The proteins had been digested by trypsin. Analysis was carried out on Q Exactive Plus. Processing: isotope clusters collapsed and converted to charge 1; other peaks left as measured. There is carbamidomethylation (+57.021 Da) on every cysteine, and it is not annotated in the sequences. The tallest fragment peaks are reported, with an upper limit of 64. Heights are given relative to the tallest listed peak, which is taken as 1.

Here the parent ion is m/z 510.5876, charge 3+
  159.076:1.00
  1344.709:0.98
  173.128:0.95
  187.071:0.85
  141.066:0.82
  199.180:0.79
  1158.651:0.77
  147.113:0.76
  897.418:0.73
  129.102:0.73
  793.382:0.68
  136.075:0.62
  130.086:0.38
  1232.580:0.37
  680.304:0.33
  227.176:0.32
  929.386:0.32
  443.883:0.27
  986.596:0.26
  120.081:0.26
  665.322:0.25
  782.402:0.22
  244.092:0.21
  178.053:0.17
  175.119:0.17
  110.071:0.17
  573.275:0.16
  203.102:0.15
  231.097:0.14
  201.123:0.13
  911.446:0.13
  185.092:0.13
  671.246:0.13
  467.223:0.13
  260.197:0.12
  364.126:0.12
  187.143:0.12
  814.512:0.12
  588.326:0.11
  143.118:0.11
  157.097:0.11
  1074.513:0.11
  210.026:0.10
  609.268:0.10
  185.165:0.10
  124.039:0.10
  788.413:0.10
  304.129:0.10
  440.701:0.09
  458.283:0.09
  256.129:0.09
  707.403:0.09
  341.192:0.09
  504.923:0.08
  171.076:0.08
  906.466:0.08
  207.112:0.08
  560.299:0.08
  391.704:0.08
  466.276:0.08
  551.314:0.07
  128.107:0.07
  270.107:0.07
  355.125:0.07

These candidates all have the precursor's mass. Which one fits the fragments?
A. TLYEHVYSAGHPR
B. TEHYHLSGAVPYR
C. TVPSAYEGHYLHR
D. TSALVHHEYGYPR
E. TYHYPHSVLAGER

Candidate C. How many b and y ions match? 1 for A, 2 for B, 10 for C, 1 for D and 1 for E.

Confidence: 99%
Identified fragments:
- H immonium, 110.071
- Y immonium, 136.075
- a2, 173.128
- y1, 175.119
- b2, 201.123
- int. PSA, 256.129
- y6^2, 391.704
- y11^3, 443.883
- y9^2, 573.275
- y4, 588.326
- y11^2, 665.322
- y6, 782.402
- y7, 911.446
- y8, 1074.513
- y10, 1232.580